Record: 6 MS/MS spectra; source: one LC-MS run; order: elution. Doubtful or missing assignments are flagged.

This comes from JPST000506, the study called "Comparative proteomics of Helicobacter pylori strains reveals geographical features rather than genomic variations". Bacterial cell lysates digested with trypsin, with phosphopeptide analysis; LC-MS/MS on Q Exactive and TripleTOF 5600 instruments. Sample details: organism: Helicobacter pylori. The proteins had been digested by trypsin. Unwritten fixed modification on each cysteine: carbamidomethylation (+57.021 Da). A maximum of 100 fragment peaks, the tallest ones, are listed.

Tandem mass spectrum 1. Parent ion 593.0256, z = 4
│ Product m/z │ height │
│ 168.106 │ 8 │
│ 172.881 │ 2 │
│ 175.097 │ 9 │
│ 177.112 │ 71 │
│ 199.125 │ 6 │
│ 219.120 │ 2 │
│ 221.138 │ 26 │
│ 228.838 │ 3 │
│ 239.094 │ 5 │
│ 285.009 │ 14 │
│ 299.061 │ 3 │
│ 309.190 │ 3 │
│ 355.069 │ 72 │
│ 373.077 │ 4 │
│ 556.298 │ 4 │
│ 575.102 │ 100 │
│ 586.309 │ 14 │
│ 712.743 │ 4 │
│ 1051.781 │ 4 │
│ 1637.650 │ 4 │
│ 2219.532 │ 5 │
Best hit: no confident match

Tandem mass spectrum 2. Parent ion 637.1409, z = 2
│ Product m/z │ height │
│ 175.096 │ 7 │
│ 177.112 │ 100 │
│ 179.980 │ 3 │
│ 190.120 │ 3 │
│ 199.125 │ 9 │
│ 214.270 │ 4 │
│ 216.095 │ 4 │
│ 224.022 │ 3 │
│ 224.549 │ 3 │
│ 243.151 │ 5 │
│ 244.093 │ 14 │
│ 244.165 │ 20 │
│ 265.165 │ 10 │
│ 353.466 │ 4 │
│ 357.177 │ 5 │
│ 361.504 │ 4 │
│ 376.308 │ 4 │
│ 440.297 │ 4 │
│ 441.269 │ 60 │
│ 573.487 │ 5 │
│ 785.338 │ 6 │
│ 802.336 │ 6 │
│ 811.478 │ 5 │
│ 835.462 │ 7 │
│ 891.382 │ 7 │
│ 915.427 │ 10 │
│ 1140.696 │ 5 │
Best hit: no confident match

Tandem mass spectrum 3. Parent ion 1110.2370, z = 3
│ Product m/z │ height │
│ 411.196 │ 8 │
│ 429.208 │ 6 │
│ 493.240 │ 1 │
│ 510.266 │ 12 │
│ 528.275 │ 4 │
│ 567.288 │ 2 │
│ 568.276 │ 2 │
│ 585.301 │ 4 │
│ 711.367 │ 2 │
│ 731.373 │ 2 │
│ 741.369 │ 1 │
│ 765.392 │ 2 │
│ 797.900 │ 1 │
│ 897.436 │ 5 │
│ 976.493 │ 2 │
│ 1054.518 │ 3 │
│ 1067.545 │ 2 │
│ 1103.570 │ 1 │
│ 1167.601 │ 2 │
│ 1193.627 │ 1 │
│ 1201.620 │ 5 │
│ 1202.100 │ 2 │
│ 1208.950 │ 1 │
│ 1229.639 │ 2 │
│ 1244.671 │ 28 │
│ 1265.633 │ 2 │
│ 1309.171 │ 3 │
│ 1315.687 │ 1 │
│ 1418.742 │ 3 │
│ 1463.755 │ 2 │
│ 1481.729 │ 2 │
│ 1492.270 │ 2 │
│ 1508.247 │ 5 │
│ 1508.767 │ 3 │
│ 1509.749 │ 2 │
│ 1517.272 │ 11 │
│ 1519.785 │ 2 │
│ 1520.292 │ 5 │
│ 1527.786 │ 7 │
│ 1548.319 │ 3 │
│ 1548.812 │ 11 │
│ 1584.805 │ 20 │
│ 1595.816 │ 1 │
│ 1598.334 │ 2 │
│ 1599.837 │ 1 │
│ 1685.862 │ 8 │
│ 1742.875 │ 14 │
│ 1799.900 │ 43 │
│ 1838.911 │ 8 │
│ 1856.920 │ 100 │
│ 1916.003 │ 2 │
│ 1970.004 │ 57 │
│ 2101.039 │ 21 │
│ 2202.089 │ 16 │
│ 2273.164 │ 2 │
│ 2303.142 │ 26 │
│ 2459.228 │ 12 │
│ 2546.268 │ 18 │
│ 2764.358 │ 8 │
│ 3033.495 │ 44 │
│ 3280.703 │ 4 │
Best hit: no confident match

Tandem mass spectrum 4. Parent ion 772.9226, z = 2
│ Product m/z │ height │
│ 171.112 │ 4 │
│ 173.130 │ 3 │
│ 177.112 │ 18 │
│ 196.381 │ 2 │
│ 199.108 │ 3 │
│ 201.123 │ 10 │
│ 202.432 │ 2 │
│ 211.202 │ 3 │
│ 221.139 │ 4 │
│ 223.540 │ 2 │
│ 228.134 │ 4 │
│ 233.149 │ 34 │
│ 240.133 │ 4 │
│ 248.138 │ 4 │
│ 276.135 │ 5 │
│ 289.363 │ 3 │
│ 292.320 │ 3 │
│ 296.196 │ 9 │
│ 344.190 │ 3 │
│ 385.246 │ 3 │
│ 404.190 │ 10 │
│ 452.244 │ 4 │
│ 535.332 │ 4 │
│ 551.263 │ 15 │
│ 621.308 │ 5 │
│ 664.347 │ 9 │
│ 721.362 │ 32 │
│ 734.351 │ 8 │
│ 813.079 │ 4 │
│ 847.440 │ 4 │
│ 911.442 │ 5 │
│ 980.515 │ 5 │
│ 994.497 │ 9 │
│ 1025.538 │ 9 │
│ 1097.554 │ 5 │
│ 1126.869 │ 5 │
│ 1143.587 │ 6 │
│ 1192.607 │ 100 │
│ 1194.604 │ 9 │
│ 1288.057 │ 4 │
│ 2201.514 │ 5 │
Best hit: unassigned

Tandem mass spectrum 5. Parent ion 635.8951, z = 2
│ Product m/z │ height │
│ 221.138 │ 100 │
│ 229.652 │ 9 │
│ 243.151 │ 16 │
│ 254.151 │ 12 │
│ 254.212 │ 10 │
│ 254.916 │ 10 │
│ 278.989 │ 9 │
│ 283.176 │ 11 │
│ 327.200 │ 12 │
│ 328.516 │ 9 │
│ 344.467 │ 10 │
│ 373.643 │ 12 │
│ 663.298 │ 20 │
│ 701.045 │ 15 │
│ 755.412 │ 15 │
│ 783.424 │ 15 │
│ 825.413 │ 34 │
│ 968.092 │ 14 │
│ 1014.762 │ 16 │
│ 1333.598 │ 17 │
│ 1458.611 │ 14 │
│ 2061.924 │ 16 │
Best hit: unidentified

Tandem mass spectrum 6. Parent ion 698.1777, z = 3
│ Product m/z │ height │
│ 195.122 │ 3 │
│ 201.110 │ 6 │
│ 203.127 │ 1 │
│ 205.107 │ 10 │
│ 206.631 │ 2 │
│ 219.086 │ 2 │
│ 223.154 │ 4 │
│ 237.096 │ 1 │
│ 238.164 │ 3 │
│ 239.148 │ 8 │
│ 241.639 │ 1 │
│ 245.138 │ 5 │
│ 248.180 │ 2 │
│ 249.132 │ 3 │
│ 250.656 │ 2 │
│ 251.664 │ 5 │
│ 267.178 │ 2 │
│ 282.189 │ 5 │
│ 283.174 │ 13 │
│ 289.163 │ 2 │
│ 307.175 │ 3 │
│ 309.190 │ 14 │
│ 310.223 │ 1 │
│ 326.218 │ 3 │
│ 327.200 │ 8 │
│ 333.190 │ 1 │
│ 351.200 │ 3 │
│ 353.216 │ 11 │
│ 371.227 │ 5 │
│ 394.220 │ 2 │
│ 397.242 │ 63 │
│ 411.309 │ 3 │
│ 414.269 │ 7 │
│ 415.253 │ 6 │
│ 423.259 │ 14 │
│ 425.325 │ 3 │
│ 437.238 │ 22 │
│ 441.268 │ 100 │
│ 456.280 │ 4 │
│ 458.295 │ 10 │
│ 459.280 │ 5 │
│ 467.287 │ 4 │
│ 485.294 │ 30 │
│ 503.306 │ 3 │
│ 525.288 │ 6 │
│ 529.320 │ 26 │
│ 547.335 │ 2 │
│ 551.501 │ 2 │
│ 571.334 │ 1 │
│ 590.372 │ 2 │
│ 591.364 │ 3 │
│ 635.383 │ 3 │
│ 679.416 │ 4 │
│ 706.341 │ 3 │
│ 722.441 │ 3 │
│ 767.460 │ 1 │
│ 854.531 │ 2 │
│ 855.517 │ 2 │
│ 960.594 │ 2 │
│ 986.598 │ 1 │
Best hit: no confident match